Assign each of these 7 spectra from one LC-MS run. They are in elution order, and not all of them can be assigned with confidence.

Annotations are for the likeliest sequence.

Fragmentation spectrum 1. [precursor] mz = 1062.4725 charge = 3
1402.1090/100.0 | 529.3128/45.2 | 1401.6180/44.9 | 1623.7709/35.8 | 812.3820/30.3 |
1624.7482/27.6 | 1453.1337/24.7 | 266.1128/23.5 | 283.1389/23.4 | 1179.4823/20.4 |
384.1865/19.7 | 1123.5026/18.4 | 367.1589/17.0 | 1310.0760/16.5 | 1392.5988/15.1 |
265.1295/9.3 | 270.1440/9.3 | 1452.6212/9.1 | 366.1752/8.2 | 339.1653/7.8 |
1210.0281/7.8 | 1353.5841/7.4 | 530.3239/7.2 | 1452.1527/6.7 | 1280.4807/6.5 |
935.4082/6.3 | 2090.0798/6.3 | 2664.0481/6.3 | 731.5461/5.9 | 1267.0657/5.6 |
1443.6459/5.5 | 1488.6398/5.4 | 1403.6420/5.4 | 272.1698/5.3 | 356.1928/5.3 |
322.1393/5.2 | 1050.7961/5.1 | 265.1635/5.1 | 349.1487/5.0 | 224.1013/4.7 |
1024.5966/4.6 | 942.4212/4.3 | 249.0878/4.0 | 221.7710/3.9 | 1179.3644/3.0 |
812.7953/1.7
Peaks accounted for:
| m/z | ion |
|---|---|
| 272.1698 | y2 +PR |
| 529.3128 | y4 +TR |
| 265.1635 | y4++ |
| 1623.7709 | y16 |
| 812.3820 | y16++ |
| 1401.6180 | y29++ |
| 1452.1527 | y30++ +T |
| 283.1389 | b3 +NPA |
| 384.1865 | b4 +T |
| 1392.5988 | y29-H2O++ |
| 1443.6459 | y30-NH3++ |
| 265.1295 | b3-H2O |
| 266.1128 | b3-NH3 |
| 366.1752 | b4-H2O |
| 367.1589 | b4-NH3 |
| 356.1928 | a4 |
| 270.1440 | internal PAT |
| 1402.1090 | y29++ 13C |
Peptide: NPATPSSNTASSTSSGN[+0.9840]GSSSSSTSVAEDTRPR
Probability: 50%
Close rivals: NPATPSSN[+0.9840]TASSTSSGNGSSSSSTSVAEDTRPR (prob. 5%); none of these (prob. 45%)
The site of the modification is ambiguous.

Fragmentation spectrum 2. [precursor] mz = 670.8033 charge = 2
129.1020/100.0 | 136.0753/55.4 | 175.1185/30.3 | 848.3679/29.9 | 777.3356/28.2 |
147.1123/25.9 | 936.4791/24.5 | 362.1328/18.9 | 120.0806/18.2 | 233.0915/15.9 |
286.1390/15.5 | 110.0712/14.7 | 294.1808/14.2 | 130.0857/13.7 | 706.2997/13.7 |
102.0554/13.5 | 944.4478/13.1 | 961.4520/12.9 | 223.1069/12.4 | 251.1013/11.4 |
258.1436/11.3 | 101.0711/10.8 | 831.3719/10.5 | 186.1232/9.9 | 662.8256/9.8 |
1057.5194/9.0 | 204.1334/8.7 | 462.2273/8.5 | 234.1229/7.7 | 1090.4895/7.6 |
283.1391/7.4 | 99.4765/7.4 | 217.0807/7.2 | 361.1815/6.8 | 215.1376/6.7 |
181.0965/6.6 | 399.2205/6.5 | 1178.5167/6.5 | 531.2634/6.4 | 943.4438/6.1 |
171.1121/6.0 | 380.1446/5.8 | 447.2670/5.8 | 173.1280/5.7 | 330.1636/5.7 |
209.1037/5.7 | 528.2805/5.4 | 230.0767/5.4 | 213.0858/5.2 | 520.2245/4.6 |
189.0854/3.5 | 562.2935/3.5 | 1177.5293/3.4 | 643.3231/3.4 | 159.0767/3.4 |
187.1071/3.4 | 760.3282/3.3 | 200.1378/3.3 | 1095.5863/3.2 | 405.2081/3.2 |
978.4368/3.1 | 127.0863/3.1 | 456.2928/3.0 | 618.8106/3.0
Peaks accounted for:
| m/z | ion |
|---|---|
| 175.1185 | y1 +R |
| 361.1815 | y2 +E[+57.0215] |
| 462.2273 | y3 +T |
| 706.2997 | y5 +ED |
| 777.3356 | y6 +A |
| 848.3679 | y7 +A |
| 961.4520 | y8 +L |
| 1090.4895 | y9 +E |
| 1177.5293 | y10 +S |
| 251.1013 | b2 +YS |
| 380.1446 | b3 +E |
| 943.4438 | y8-H2O |
| 233.0915 | b2-H2O |
| 362.1328 | b3-H2O |
| 223.1069 | a2 |
| 330.1636 | internal SEL |
| 102.0554 | Imm-E |
| 136.0753 | Imm-Y |
Peptide: YSELAAEDTE[+57.0215]R
Probability: 60%
Close rivals: YSELAAE[+57.0215]DTER (prob. 15%); none of these (prob. 25%)
The site of the modification is ambiguous.

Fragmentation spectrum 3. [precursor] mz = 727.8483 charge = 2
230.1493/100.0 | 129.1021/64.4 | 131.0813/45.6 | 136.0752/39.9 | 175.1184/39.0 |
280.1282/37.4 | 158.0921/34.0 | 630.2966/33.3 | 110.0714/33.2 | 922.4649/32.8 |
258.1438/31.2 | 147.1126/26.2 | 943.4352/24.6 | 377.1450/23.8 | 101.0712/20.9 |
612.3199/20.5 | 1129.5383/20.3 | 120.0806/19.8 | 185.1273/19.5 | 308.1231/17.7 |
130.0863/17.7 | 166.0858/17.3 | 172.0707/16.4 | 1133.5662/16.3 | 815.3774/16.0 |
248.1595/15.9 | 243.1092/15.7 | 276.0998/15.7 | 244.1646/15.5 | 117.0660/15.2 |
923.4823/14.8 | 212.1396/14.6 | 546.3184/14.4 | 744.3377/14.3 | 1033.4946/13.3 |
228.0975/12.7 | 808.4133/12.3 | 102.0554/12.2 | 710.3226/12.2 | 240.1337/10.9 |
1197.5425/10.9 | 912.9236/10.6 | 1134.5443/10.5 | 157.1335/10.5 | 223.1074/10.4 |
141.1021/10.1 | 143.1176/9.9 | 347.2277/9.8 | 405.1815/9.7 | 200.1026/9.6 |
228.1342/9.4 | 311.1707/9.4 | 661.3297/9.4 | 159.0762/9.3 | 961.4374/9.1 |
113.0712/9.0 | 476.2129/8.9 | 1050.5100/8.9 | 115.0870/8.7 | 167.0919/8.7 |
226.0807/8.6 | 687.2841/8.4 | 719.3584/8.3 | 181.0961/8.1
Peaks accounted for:
| m/z | ion |
|---|---|
| 147.1126 | y1 +K |
| 248.1595 | y2 +T |
| 347.2277 | y3 +V |
| 546.3184 | y5 +AQ |
| 808.4133 | y7 +FD |
| 922.4649 | y8 +N |
| 1050.5100 | y9 +Q |
| 1197.5425 | y10 +M[+15.9949] |
| 159.0762 | b1 +[+57.0215]-T |
| 258.1438 | b2 +V |
| 405.1815 | b3 +M[+15.9949] |
| 129.1021 | y1-H2O |
| 130.0863 | y1-NH3 |
| 1033.4946 | y9-NH3 |
| 240.1337 | b2-H2O |
| 131.0813 | a1 |
| 230.1493 | a2 |
| 377.1450 | internal NFD |
| 101.0712 | Imm-Q |
| 120.0806 | Imm-F |
Peptide: [+57.0215]-TVM[+15.9949]QNFDAQVTK
Probability: 85%
Close rivals: none of these (prob. 15%)
Mass error: -3.5 ppm

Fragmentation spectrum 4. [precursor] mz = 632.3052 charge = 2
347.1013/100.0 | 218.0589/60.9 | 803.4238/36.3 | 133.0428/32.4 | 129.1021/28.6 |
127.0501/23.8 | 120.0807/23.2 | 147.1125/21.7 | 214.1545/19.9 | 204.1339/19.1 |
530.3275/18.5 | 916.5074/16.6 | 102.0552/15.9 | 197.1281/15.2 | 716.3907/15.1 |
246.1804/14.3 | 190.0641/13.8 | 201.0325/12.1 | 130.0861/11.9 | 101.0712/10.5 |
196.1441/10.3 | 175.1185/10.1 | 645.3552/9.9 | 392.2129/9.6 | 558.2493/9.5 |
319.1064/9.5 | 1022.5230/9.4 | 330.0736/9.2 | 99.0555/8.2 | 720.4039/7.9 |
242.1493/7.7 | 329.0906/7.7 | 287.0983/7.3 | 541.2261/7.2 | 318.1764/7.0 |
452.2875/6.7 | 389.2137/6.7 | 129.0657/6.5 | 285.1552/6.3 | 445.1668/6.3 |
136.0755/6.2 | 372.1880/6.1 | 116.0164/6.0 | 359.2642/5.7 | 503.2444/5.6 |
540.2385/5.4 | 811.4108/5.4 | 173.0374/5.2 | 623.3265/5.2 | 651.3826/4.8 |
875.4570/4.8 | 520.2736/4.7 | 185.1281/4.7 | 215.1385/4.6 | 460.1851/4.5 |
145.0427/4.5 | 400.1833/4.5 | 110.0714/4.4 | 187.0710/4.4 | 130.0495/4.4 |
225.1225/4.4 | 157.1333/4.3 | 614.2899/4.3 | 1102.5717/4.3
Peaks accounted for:
| m/z | ion |
|---|---|
| 147.1125 | y1 +K |
| 246.1804 | y2 +V |
| 359.2642 | y3 +I |
| 530.3275 | y5 +GN |
| 645.3552 | y6 +D |
| 716.3907 | y7 +A |
| 803.4238 | y8 +S |
| 916.5074 | y9 +L |
| 1102.5717 | y11 +GE |
| 218.0589 | b2 +C[+57.0215]G |
| 347.1013 | b3 +E |
| 460.1851 | b4 +L |
| 129.1021 | y1-H2O |
| 130.0861 | y1-NH3 |
| 329.0906 | b3-H2O |
| 133.0428 | a1 |
| 190.0641 | a2 |
| 319.1064 | a3 |
| 187.0710 | internal GE |
| 285.1552 | internal GNI |
| 287.0983 | internal DGN |
| 400.1833 | internal DGNI |
| 102.0552 | Imm-E |
Peptide: C[+57.0215]GELSADGNIVK picked at isotope +1
Probability: 99%
Protein match: 60S ribosomal protein L10 (PTTT1_LOCUS41520, A0A8J9TUZ2)

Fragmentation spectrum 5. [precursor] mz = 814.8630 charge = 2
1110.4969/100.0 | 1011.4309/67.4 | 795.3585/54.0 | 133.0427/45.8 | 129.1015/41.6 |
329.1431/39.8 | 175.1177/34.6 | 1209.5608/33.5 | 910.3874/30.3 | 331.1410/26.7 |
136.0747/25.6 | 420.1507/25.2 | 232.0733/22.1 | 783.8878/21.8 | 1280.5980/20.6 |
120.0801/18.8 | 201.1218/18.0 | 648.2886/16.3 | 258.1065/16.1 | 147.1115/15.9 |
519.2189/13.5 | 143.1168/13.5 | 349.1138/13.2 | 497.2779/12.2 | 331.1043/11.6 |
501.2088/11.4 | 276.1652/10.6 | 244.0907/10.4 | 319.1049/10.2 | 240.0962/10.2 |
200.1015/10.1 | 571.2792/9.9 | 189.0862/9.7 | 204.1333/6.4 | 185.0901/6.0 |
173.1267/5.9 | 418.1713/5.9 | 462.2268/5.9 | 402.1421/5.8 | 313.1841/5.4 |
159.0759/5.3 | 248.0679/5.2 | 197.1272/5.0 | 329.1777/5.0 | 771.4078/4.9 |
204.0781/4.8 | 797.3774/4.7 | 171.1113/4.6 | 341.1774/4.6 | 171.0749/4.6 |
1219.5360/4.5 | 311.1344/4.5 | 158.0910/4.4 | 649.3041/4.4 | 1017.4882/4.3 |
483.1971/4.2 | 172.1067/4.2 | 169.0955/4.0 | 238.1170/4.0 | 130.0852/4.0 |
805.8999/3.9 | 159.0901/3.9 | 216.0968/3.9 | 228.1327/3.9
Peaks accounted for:
| m/z | ion |
|---|---|
| 175.1177 | y1 +R |
| 276.1652 | y2 +T |
| 462.2268 | y3 +E[+57.0215] |
| 648.2886 | y5 +GE |
| 795.3585 | y6 +F |
| 910.3874 | y7 +D |
| 1011.4309 | y8 +T |
| 1110.4969 | y9 +V |
| 1209.5608 | y10 +V |
| 1280.5980 | y11 +A |
| 189.0862 | b2 +TS |
| 349.1138 | b3 +C[+57.0215] |
| 420.1507 | b4 +A |
| 519.2189 | b5 +V |
| 158.0910 | y1-NH3 |
| 171.0749 | b2-H2O |
| 331.1043 | b3-H2O |
| 402.1421 | b4-H2O |
| 501.2088 | b5-H2O |
| 143.1168 | internal AV-CO |
| 171.1113 | internal AV |
| 173.1267 | internal VT-CO |
| 201.1218 | internal VT |
| 204.0781 | internal C[+57.0215]A-CO |
| 232.0733 | internal C[+57.0215]A |
| 248.0679 | internal SC[+57.0215] |
| 319.1049 | internal SC[+57.0215]A |
| 331.1410 | internal C[+57.0215]AV |
| 418.1713 | internal SC[+57.0215]AV |
| 120.0801 | Imm-F |
| 133.0427 | Imm-C(cam) |
Peptide: TSC[+57.0215]AVVTDFGEE[+57.0215]TR
Probability: 70%
Close rivals: none of these (prob. 30%)

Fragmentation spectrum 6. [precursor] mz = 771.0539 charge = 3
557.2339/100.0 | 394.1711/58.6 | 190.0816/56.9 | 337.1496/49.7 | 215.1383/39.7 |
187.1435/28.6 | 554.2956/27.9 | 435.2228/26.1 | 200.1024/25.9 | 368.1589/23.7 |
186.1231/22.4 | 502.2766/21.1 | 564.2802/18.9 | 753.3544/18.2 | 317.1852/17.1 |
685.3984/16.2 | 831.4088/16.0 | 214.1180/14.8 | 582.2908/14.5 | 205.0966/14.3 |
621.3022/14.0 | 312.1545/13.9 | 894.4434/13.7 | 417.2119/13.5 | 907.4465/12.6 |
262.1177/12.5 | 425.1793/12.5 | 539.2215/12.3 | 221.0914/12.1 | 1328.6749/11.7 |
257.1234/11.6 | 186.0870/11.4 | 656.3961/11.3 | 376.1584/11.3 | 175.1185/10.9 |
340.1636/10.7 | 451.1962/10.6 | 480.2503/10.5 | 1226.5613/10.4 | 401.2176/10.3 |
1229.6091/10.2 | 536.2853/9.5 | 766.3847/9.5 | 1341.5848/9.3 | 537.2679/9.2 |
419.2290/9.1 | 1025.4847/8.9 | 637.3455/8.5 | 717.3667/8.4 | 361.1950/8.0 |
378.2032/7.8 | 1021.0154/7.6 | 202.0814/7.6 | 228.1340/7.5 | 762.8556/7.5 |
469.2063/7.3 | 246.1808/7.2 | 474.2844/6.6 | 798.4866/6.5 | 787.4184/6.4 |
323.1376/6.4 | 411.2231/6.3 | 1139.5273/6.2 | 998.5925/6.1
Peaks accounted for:
| m/z | ion |
|---|---|
| 246.1808 | y2 +VK |
| 656.3961 | y6 |
| 998.5925 | y10 |
| 907.4465 | y16++ |
| 1021.0154 | y19++ +GGI |
| 200.1024 | b3 +GAA |
| 480.2503 | b7-H2O |
Peptide: GAAAGGIC[+57.0215]C[+57.0215]SITH[+57.0215]GALTPVDVVK
Probability: 35%
Close rivals: none of these (prob. 65%)

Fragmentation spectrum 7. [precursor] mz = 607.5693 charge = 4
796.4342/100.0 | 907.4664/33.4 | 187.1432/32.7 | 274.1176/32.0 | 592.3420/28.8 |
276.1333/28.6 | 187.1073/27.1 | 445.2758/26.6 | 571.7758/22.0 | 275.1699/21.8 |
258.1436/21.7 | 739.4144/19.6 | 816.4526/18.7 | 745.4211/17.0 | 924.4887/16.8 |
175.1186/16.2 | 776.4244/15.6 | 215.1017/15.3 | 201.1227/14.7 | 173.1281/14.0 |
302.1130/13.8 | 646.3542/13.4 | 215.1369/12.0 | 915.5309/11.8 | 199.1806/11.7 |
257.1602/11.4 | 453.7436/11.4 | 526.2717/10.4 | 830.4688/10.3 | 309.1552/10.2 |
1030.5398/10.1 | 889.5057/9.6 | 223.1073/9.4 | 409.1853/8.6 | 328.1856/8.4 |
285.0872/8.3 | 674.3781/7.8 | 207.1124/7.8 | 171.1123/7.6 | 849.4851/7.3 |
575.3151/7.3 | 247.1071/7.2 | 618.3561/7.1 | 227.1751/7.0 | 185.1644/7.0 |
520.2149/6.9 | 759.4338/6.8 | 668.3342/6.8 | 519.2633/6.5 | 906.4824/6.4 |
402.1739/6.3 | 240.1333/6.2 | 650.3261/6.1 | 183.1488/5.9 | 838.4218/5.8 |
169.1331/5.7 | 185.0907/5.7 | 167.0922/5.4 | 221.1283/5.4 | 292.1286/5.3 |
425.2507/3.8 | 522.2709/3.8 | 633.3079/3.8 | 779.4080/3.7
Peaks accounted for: no ion series assigned
Peptide: no confident match

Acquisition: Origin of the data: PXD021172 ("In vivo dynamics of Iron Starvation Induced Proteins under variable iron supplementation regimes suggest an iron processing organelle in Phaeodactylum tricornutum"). Organism: Phaeodactylum tricornutum. The study follows the in vivo localisation of fluorescently tagged iron starvation induced proteins in the diatom Phaeodactylum tricornutum under different iron sources and iron status. A global proteomic analysis compared iron-deficient cells with iron-deficient cells exposed to the siderophore-analogue gallium-desferrichrome (Ga(III)-DFCH) to identify cellular responses to siderophores. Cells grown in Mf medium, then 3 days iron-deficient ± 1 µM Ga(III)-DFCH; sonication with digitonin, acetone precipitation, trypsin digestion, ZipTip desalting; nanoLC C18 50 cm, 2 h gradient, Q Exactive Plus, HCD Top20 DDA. The sample: material: cells. Peptides were produced with trypsin as the protease. What were the spectra measured on? Q Exactive Plus.